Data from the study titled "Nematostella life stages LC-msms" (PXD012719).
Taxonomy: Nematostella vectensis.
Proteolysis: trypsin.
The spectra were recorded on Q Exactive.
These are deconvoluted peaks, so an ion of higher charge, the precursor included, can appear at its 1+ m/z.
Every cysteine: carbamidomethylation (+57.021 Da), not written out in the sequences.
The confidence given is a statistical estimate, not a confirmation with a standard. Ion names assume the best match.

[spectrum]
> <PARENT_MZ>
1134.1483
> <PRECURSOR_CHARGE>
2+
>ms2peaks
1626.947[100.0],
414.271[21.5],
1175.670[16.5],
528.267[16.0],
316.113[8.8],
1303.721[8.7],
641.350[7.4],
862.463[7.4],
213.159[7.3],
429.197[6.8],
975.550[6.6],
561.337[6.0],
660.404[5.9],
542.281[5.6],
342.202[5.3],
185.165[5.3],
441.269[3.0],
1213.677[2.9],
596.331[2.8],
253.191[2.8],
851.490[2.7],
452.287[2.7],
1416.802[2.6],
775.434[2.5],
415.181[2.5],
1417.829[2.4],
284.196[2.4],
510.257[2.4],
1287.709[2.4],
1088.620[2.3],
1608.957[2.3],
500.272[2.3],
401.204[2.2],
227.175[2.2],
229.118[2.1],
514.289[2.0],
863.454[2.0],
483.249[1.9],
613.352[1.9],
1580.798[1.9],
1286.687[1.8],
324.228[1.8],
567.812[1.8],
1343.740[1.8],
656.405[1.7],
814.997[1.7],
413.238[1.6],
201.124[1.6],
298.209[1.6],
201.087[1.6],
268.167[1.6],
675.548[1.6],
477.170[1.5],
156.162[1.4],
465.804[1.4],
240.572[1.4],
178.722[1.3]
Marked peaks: 414.271 -> y4 | 561.337 -> y5 +F | 660.404 -> y6 +V | 775.434 -> y7 +D | 862.463 -> y8 +S | 975.550 -> y9 +L | 1088.620 -> y10 +L | 1175.670 -> y11 +S | 1303.721 -> y12 +Q | 1416.802 -> y13 +L | 1626.947 -> y15 +PL | 213.159 -> b2 +LV | 284.196 -> b3 +A | 413.238 -> b4 +E | 528.267 -> b5 +D | 641.350 -> b6 +I | 851.490 -> b8 +PL | 1286.687 -> y12-NH3 | 1608.957 -> y15-H2O | 510.257 -> b5-H2O | 185.165 -> a2 | 500.272 -> a5 | 613.352 -> a6 | 201.087 -> int(AE) | 201.124 -> int(SL) | 227.175 -> int(LL) | 229.118 -> int(DI) | 268.167 -> int(PGI) | 316.113 -> int(AED) | 324.228 -> int(IPL) | 415.181 -> int(VAED) | 429.197 -> int(AEDI) | 452.287 -> int(PLLQ)
What it could be: {"LVAEDIPLLQSLLSDVFPGIK": "99%"}
Modifications: none; Elemental formula: C106H175N23O31; Precursor mass error: -0.2 ppm; Share of listed intensity explained: 83%; Bond coverage: 15 of 20; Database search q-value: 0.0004; Protein match: Dynein heavy chain, cytoplasmic (NEMVEDRAFT_v1g241316, A7RXA1); Location: 2151-2171; Protein's organism: Nematostella vectensis